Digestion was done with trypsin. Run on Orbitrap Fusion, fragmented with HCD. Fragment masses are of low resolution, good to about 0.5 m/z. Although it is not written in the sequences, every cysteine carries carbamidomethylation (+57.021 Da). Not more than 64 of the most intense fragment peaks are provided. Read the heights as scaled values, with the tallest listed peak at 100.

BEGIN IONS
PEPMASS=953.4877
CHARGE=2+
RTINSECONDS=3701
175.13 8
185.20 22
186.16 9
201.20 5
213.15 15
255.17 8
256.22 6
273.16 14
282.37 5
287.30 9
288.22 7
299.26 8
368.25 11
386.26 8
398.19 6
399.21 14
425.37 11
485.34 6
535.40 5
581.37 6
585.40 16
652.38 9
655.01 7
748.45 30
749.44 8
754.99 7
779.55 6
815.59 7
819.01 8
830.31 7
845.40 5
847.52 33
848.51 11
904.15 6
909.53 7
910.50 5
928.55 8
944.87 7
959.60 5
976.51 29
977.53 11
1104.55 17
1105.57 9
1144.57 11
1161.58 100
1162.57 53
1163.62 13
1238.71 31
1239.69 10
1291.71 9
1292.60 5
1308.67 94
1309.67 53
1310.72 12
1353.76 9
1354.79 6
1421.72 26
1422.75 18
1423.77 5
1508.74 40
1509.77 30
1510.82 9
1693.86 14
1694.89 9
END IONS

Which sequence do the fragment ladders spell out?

The precursor's neutral mass is 1904.961 Da, given m/z 953.4877 and charge 2+.

y ladder from the C-terminus, baseline water + proton = 19.018:
y1 175.13: +156.11 = R
y2 288.22: +113.09 = L/I
y3 425.37: +137.15 = H
y4 585.40: +160.03 = C(+57.02)
y5 748.45: +163.05 = Y
y6 847.52: +99.07 = V
y7 976.51: +128.99 = E
y8 1104.55: +128.04 = K/Q
y9 1161.58: +57.03 = G
y10 1308.67: +147.09 = F
y11 1421.72: +113.05 = L/I
y12 1508.74: +87.02 = S
y14 1693.86: +185.12 = a mass that would fit A + N, or G + K/Q
Remaining mass between the last y ion and MH+: 212.11 = a mass that would fit D + P, or L/I + V

Take a proton (1.007) as the start and read the b series from the N-terminus:
b2 213.15: +212.14 = a mass that would fit D + P, or L/I + V
b4 398.19: +185.04 = a mass that would fit A + N, or G + K/Q
b5 485.34: +87.15 = S

What the steps support is <212.14><185.04>SLFG(K/Q)EVYCHLR; they leave the rest open. Each L may be isoleucine.

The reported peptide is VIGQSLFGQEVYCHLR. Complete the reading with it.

Gap 212.14 -> VI (212.152)
Gap 185.04 -> GQ (185.080)
The whole peptide comes to 1904.957 Da, against 1904.961 measured.

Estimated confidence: 0.99
Identified fragments: 1161.58 -> y9 | 1308.67 -> y10 | 1309.67 -> y10 isotope | 1162.57 -> y9 isotope | 1508.74 -> y12 | 847.52 -> y6 | 748.45 -> y5 | 1509.77 -> y12 isotope | 976.51 -> y7 | 1421.72 -> y11 | 185.20 -> a2 | 1422.75 -> y11 isotope | 1104.55 -> y8 | 585.40 -> y4 | 213.15 -> b2 | 1693.86 -> y14 | 425.37 -> y3 | 977.53 -> y7 isotope | 848.51 -> y6 isotope | 1144.57 -> y9-NH3 | 1694.89 -> y14 isotope | 1105.57 -> y8 isotope | 1291.71 -> y10-NH3 | 749.44 -> y5 isotope | 819.01 -> y13²⁺ | 175.13 -> y1 | 754.99 -> y12²⁺ | 655.01 -> y10²⁺ | 288.22 -> y2 | 830.31 -> y6-NH3 | 904.15 -> y15²⁺ | 485.34 -> b5 | 398.19 -> b4 | 1292.60 -> y10-NH3 isotope | 959.60 -> y7-NH3